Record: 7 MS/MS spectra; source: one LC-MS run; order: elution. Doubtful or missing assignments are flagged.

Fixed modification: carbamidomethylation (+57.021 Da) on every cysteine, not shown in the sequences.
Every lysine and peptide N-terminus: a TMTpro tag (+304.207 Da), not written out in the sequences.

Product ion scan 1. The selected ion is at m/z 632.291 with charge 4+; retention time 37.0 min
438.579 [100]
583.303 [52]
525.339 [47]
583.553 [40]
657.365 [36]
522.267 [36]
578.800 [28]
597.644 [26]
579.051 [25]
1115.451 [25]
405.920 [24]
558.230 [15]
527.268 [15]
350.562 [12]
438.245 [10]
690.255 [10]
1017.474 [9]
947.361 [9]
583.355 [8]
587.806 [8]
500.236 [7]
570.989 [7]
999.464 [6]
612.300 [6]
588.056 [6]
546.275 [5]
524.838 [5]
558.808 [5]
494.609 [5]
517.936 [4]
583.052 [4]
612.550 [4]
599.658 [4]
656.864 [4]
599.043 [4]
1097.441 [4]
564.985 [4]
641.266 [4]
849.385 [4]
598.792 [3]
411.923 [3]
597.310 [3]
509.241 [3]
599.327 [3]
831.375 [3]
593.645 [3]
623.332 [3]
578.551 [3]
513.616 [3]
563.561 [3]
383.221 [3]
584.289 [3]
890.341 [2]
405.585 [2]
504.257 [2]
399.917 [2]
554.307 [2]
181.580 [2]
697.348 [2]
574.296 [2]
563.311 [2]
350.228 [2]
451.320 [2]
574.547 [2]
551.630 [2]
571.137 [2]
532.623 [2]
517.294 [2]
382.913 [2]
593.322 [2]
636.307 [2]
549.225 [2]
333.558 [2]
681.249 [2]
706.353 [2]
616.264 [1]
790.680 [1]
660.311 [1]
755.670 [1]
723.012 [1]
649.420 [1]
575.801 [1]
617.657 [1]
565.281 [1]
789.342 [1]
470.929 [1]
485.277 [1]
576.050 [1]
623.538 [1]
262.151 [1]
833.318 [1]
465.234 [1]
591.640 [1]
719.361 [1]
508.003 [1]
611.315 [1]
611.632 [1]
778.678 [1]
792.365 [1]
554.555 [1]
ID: SRKS[Phospho]PS[Phospho]PAGGGSS[Phospho]PYSR
Est. probability: 75%
Other contenders: S[Phospho]RKSPS[Phospho]PAGGGSS[Phospho]PYSR 10%; SRKS[Phospho]PS[Phospho]PAGGGS[Phospho]SPYSR 10%
Species: Mus musculus
Identified fragments under the best match: 262.15 (y2); 383.22 (b4^3); 504.26 (y4-H2O); 509.24 (y11-H3PO4^2); 522.27 (y4); 525.34 (b4-H3PO4^2); 527.27 (b8^3); 546.28 (b9^3); 549.23 (y11-H2O^2); 558.23 (y11^2); 565.28 (b10^3); 584.29 (b11^3); 641.27 (y13-H3PO4^2); 657.37 (b6-H3PO4^2); 681.25 (y13-H2O^2); 690.26 (y13^2); 697.35 (b6-H2O^2); 706.35 (b6^2); 755.67 (b15^3); 792.37 (y8-H3PO4); 833.32 (y7); 849.39 (y9-H3PO4); 890.34 (y8); 947.36 (y9); 1017.47 (y11-H3PO4); 1097.44 (y11-H2O); 1115.45 (y11)

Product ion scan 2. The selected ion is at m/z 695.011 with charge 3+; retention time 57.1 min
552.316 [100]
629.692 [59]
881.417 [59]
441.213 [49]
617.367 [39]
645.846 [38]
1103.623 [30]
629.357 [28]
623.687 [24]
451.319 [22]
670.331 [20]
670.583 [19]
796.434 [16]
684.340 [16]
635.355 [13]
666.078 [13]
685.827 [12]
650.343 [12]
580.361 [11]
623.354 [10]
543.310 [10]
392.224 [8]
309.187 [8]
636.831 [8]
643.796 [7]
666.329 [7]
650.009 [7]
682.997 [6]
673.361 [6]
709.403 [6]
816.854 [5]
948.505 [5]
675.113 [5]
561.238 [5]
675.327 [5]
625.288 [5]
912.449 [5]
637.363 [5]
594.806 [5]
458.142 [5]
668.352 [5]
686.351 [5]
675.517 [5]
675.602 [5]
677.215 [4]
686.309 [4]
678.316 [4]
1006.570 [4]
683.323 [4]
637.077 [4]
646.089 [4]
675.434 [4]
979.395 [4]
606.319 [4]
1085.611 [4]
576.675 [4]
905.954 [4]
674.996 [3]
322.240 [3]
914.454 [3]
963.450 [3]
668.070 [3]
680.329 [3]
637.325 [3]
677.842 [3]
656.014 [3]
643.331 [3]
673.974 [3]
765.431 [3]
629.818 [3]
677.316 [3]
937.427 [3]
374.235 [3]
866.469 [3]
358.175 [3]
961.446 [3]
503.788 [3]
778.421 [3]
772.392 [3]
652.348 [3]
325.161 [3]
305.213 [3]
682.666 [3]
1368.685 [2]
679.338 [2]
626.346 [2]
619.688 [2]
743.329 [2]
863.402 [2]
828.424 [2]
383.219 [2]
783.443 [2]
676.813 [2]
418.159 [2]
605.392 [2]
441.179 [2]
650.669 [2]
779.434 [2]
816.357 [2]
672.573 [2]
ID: RSS[Phospho]PS[Phospho]PPLSEEK via the M+1 peak
Est. probability: 70%
Other contenders: RS[Phospho]SPS[Phospho]PPLSEEK via the M+1 peak 10%
Species: Mus musculus
Identified fragments under the best match: 305.21 (intact tag); 309.19 (b3-H3PO4^2); 358.18 (b3^2); 441.21 (b5-H3PO4^2); 451.32 (y1); 503.79 (y6^2); 543.31 (y7-H2O^2); 552.32 (y7^2); 580.36 (y2); 594.81 (b8-H3PO4^2); 617.37 (b3-H3PO4); 635.36 (y9-H3PO4^2); 643.80 (b8^2); 684.34 (y9^2); 709.40 (y3); 778.42 (y4-H2O); 796.43 (y4); 816.36 (b11^2); 816.85 (b11^2 isotope); 881.42 (b5-H3PO4); 979.40 (b5); 1006.57 (y6); 1085.61 (y7-H2O); 1103.62 (y7)

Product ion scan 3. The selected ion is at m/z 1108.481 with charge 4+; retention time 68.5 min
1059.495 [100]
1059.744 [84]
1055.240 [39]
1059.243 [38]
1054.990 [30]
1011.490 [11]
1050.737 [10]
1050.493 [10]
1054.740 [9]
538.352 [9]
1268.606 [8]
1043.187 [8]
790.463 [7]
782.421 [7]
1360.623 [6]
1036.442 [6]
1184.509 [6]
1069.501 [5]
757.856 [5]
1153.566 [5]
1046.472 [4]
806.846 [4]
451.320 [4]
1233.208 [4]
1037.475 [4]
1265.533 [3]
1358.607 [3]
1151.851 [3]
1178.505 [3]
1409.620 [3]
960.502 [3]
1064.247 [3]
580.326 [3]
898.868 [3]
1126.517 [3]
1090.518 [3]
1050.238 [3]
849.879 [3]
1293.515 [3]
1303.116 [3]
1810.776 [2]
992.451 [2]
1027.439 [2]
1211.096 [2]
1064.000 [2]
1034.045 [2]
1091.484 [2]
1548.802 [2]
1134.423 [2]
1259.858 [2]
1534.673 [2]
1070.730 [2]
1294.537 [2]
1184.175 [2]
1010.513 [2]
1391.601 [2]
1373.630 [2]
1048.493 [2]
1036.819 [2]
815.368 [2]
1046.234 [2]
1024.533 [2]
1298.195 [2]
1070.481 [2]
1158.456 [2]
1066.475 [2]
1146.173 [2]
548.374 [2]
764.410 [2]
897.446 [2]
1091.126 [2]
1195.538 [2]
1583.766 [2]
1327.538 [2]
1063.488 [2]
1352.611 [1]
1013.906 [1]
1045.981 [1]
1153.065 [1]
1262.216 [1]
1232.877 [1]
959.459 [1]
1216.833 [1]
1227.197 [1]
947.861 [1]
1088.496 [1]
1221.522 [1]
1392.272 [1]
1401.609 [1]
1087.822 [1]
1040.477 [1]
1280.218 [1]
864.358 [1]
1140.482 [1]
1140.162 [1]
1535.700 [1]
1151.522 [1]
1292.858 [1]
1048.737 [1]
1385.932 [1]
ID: SSTPLPTVSSSAENTRQN[Deamidated]GSNDS[Phospho]DRYS[Phospho]DNDEDSK via the M+1 peak
Est. probability: 75%
Other contenders: SSTPLPTVSSSAENTRQNGSN[Deamidated]DS[Phospho]DRYS[Phospho]DNDEDSK via the M+1 peak 15%
Species: Mus musculus
Identified fragments under the best match: 451.32 (y1); 538.35 (y2); 580.33 (b3); 757.86 (y10-H3PO4^2); 764.41 (y4-H2O); 782.42 (y4); 790.46 (b5); 806.85 (y10^2); 815.37 (y11-H3PO4^2); 864.36 (y11^2); 897.45 (y5); 898.87 (y12-H3PO4^2); 947.86 (y12^2); 960.50 (b16^2); 1011.49 (y6); 1024.53 (b17^2); 1046.47 (b26^3); 1126.52 (y7); 1134.42 (y16^2); 1140.48 (b28^3); 1195.54 (y8-H3PO4); 1211.10 (b21^2); 1216.83 (b30^3); 1259.86 (b31^3); 1268.61 (b22^2); 1293.52 (y8); 1298.20 (b32^3); 1303.12 (b23-H3PO4^2); 1358.61 (y9-H3PO4); 1360.62 (b24-H3PO4^2); 1409.62 (b24^2); 1548.80 (b13)

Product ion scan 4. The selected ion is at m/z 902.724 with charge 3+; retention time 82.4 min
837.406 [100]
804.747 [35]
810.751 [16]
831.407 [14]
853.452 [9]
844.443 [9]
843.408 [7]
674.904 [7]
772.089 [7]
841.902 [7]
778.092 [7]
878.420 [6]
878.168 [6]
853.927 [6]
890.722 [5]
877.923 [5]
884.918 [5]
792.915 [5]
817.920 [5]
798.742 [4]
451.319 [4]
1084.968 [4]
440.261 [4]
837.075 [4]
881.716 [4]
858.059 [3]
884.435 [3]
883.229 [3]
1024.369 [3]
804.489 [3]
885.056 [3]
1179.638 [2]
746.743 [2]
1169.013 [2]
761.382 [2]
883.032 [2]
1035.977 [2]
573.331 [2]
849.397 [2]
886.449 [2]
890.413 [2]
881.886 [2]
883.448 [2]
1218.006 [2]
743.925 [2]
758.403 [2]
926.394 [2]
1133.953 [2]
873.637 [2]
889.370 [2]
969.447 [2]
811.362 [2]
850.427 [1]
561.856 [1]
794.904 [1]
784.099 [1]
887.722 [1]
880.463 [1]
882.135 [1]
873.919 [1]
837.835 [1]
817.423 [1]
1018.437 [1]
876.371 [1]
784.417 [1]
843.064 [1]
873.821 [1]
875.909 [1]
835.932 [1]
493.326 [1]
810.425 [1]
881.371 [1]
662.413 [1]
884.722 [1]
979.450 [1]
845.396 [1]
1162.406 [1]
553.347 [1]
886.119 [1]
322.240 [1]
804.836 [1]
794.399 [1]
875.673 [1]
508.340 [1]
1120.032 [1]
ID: AQS[Phospho]GT[Phospho]DS[Phospho]S[Phospho]PEHKIPAPR
Est. probability: 90%
Explained intensity: 14%
Species: Mus musculus
Identified fragments: 440.26 (y4); 493.33 (y6^2); 553.35 (y5); 561.86 (y7^2); 573.33 (b3-H3PO4); 674.90 (y9^2); 758.40 (y10^2); 792.92 (y11-H3PO4^2); 811.36 (b5-H3PO4); 841.90 (y11^2); 850.43 (y12-H3PO4^2); 890.41 (y12-H2O^2); 926.39 (b6-H3PO4); 969.45 (y14-H3PO4^2); 1018.44 (y14^2); 1024.37 (b6); 1084.97 (b13-H3PO4^2); 1133.95 (b13^2); 1169.01 (b15-H3PO4^2); 1218.01 (b15^2)

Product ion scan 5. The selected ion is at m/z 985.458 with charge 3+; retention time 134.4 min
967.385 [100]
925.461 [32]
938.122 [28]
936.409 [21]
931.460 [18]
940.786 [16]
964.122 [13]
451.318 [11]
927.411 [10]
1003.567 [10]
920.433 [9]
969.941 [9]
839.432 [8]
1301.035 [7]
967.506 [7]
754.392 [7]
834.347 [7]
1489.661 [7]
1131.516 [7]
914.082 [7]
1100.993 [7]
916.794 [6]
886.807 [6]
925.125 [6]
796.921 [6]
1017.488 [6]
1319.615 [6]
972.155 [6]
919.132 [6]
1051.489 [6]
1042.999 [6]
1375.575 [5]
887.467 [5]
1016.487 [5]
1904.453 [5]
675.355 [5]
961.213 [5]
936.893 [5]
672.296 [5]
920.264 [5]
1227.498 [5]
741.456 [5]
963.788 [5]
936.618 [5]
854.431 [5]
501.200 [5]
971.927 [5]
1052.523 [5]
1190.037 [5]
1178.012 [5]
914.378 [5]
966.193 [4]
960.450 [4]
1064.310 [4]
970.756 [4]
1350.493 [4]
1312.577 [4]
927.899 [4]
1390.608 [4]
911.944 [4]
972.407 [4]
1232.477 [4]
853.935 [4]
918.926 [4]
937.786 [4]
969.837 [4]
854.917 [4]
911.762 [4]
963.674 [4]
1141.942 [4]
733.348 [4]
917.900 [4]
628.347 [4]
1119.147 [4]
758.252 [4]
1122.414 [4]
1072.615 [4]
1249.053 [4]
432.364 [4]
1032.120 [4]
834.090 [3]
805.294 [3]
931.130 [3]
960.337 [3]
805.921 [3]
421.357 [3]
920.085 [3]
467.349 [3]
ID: AGLQSLETS[Phospho]GHLEDDFDM[Oxidation]FALTR via the M+1 peak
Est. probability: 30%
Other contenders: AGLQSLET[Phospho]SGHLEDDFDM[Oxidation]FALTR via the M+1 peak 10%; AGLQS[Phospho]LETSGHLEDDFDM[Oxidation]FALTR via the M+1 peak 5%
Identified fragments under the best match: 733.35 (b11^2); 754.39 (y6); 854.43 (b13^2); 911.94 (b14^2); 960.45 (b15-H2O^2); 963.79 (prec-CH4SO^3); 964.12 (prec-CH4SO^3 isotope); 967.39 (y16-NH3^2); 1003.57 (b7); 1016.49 (y8); 1017.49 (y8 isotope); 1051.49 (b17-H3PO4^2); 1131.52 (y9); 1375.58 (y11)

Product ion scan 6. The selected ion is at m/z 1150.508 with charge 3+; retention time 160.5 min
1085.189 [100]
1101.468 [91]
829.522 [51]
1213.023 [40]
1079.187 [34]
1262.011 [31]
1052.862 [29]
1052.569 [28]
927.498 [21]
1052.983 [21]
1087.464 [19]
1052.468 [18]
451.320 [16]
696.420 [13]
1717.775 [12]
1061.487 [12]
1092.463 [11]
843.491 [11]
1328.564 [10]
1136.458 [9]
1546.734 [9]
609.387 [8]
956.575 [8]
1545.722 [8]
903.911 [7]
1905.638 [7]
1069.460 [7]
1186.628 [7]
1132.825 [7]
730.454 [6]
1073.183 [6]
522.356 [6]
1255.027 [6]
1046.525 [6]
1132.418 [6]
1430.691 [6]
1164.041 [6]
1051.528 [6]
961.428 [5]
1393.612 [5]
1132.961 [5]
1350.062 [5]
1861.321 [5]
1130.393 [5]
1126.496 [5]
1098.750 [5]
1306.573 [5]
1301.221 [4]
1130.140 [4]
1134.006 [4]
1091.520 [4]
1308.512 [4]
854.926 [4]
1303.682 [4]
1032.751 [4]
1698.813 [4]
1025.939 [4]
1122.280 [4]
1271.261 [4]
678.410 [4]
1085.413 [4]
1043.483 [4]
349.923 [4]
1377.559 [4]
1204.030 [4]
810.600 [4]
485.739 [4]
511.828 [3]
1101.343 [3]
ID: IRS[Phospho]SVPS[Phospho]GGS[Phospho]LFGDDEDDDLFSSAK
Est. probability: 50%
Other contenders: IRSS[Phospho]VPS[Phospho]GGS[Phospho]LFGDDEDDDLFSSAK 45%
Species: Mus musculus
Identified fragments under the best match: 451.32 (y1); 522.36 (y2); 609.39 (y3); 678.41 (y4-H2O); 696.42 (y4); 730.45 (b4-H3PO4); 829.52 (b5-H3PO4); 843.49 (y5); 903.91 (b14-H3PO4^2); 927.50 (b5); 956.58 (y6); 961.43 (b15-H3PO4^2); 1025.94 (b16-H3PO4^2); 1092.46 (y17-H2O^2); 1101.47 (y17^2); 1186.63 (y8); 1213.02 (y20-H3PO4^2); 1255.03 (b20-H3PO4^2); 1262.01 (y20^2); 1328.56 (b21-H3PO4^2); 1377.56 (b21^2); 1430.69 (y10); 1545.72 (y11); 1546.73 (y11 isotope); 1717.78 (y13)

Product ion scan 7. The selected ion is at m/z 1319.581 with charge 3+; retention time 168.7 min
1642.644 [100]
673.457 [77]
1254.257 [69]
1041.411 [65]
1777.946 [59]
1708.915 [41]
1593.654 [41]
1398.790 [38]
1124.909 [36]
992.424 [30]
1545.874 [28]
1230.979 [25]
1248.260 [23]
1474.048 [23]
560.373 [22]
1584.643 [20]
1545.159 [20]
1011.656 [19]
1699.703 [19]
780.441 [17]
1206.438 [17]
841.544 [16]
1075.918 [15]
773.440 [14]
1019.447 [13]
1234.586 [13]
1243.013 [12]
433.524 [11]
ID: AALIPAGLSDGQFYS[Phospho]PPES[Phospho]EAGS[Phospho]EEEAEEK
Est. probability: 90%
Explained intensity: 70%
Species: Mus musculus
Identified fragments: 560.37 (b3); 673.46 (b4); 780.44 (y4); 841.54 (b6); 992.42 (y15-H3PO4^2); 1011.66 (b8); 1041.41 (y15^2); 1075.92 (y16-H3PO4^2); 1124.91 (y16^2); 1206.44 (y17^2); 1230.98 (y18-H3PO4^2); 1398.79 (b12); 1593.65 (y26-H3PO4^2); 1642.64 (y26^2); 1708.92 (b14); 1777.95 (b15-H3PO4)

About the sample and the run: Sample: Mus musculus. The study asks how the Parkinson's disease-linked LRRK2 G2019S variant, and a kinase-dead D1994A mutant, change LRRK2 substrate phosphorylation in mouse bone marrow-derived macrophages after lysosomal damage. Wild-type and mutant macrophages, untreated or treated with LLOMe, were compared by TMTpro 16-plex proteomics and phosphoproteomics with four replicates per condition. The sample: material: bone marrow-derived macrophages. The peptides result from digestion with trypsin. These are CID spectra acquired on Orbitrap Eclipse.